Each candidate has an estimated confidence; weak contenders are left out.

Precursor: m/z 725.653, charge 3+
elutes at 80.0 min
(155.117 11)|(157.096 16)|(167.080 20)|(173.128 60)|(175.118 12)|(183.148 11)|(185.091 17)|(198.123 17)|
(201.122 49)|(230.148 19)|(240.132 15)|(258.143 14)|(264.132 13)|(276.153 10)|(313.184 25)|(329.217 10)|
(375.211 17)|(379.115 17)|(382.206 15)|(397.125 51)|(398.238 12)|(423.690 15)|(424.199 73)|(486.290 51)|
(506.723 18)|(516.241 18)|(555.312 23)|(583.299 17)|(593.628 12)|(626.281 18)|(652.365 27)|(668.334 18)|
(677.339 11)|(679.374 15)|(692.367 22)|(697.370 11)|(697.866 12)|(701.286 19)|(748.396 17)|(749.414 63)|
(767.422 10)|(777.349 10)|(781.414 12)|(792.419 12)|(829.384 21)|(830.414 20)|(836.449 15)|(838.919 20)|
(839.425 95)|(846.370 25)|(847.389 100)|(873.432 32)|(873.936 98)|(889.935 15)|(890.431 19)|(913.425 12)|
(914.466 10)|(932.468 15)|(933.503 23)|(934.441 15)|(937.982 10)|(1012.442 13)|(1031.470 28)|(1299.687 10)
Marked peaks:
276.153,y2+ +EK
486.290,y4+ +PL
847.389,y7+ +PPS(+79.97)
424.199,y7++
1031.470,y9+ +PS
516.241,y9++
201.122,b2+ +LS
777.349,b7+
258.143,y2-H2O+
555.312,y5-H3PO4+
652.365,y6-H3PO4+
749.414,y7-H3PO4+
829.384,y7-H2O+
375.211,y7-H3PO4++
836.449,y8-H3PO4+
933.503,y9-H3PO4+
679.374,b7-H3PO4+
846.370,b8-H3PO4+
423.690,b8-H3PO4++
173.128,a2+
157.096,int SP-CO
167.080,int SP-H2O
185.091,int SP
313.184,int PSK
701.286,int PPS(+79.97)PLE
Leading candidate: LSPSKS(+79.97)PS(+79.97)LSPSPPS(+79.97)PLEK - uncertain / LSPS(+79.97)KSPS(+79.97)LSPSPPS(+79.97)PLEK - outside chance / LSPSKS(+79.97)PSLS(+79.97)PSPPS(+79.97)PLEK - outside chance

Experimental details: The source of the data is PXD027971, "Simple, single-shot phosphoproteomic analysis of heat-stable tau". Species in the dataset: Macaca mulatta and Rattus norvegicus. The sample: material: dorsolateral prefrontal cortex; time: 25.3 years of age; age group: aged; extract: heat-stable fraction, TiO2 phosphopeptide enrichment. Protein digestion was performed with trypsin. The instrument in this experiment was Q Exactive.